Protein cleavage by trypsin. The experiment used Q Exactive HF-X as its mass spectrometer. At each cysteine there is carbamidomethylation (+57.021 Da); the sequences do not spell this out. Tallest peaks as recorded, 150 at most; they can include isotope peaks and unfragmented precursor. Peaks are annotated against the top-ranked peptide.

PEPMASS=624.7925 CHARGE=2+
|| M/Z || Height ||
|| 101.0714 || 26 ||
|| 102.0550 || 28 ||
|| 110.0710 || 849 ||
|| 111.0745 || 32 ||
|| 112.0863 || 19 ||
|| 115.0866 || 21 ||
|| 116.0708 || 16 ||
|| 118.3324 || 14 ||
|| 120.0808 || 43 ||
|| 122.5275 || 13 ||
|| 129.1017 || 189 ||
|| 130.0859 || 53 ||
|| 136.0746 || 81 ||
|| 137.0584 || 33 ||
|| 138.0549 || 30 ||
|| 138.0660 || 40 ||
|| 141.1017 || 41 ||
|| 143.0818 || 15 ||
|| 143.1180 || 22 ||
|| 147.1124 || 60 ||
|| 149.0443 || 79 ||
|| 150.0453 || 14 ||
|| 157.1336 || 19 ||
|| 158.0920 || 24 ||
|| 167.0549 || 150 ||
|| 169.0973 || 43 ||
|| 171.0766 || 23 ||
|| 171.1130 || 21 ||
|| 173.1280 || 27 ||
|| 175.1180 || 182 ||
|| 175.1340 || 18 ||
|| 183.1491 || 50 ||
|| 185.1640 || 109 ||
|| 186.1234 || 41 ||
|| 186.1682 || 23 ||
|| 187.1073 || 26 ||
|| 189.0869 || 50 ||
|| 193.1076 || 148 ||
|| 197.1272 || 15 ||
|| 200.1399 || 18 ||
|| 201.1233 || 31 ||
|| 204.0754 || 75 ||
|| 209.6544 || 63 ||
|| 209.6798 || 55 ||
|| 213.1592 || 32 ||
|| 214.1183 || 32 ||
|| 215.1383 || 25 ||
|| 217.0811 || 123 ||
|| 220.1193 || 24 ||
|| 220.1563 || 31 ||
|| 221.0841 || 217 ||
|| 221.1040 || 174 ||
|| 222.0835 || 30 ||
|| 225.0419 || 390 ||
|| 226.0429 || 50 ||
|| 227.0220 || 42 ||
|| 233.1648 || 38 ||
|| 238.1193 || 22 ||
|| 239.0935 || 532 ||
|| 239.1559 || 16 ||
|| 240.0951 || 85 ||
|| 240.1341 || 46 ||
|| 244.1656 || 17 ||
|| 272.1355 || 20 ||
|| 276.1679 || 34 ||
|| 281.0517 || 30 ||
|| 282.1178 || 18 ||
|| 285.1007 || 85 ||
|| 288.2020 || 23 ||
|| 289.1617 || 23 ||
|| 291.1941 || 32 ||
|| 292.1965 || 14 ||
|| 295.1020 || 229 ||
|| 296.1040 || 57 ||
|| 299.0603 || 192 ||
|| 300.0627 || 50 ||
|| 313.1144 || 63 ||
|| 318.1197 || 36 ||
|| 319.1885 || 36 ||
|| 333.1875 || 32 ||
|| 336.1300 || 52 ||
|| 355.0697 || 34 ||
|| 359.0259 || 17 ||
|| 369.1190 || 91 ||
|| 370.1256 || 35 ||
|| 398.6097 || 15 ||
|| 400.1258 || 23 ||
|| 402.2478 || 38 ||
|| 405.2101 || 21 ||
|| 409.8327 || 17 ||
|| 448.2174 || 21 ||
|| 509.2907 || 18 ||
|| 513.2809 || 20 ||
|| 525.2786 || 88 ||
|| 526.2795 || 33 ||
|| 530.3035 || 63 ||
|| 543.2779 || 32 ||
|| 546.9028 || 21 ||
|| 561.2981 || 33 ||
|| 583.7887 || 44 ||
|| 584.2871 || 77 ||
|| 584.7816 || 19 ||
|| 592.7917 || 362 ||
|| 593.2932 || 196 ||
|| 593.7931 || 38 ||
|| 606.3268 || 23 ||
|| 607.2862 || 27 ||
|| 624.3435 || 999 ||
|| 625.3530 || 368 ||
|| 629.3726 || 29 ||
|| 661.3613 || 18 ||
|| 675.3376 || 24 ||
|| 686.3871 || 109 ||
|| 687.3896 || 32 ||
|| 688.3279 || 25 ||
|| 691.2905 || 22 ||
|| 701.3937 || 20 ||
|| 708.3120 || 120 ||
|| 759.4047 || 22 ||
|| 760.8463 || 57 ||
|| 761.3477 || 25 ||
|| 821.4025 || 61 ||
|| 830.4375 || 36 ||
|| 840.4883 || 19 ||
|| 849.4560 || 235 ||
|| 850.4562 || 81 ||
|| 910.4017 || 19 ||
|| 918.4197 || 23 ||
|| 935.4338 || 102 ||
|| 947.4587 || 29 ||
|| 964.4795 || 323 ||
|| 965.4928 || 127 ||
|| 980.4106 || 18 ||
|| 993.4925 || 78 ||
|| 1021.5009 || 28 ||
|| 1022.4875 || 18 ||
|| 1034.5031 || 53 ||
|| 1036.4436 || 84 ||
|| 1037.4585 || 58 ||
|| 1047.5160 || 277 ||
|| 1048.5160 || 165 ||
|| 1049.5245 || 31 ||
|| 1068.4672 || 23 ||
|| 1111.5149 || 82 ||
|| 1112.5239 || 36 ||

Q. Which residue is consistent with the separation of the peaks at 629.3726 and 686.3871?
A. A residue mass of 57.0215, that of glycine (G), matches the observed gap of 57.0145.

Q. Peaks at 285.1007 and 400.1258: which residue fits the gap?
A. Peak-to-peak difference 115.0251; matches aspartate (D), residue mass 115.0269.

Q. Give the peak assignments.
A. y1 +R 175.1180 | y2 +N 289.1617 | y3 +L 402.2478 | y4 +Q 530.3035 | y5 +V 629.3726 | y6 +G 686.3871 | y7 +Y 849.4560 | y8 +D 964.4795 | y9 +M(+15.99) 1111.5149 | b2 +HM(+15.99) 285.1007 | b3 +D 400.1258 | y1-NH3 158.0920 | y2-NH3 272.1355 | y4-NH3 513.2809 | y8-NH3 947.4587 | y9-CH4SO 1047.5160 | b2-CH4SO 221.1040 | b3-CH4SO 336.1300 | p-CH4SO^2+ 592.7917 | internal YGVQ 448.2174 | imm Q 101.0714 | imm H 110.0710 | imm R-NH3 112.0863 | imm Y 136.0746 | imm H M+1 111.0745 | p-CH4SO^2+ M+1 593.2932 | p-CH4SO^2+ M+2 593.7931 | y6 M+1 687.3896 | y7 M+1 850.4562 | y9-CH4SO M+1 1048.5160 | y9-CH4SO M+2 1049.5245 | y9 M+1 1112.5239

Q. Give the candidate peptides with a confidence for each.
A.
#1 HM(+15.99)DYGVQLNR (0.99)

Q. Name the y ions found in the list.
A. y1, y2, y3, y4, y5, y6, y7, y8 and y9.

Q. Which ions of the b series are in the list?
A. b2 and b3.

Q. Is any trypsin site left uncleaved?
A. Zero.

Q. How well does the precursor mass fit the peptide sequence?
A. Referenced to the computed m/z of 624.7931, the error is -1.0 ppm.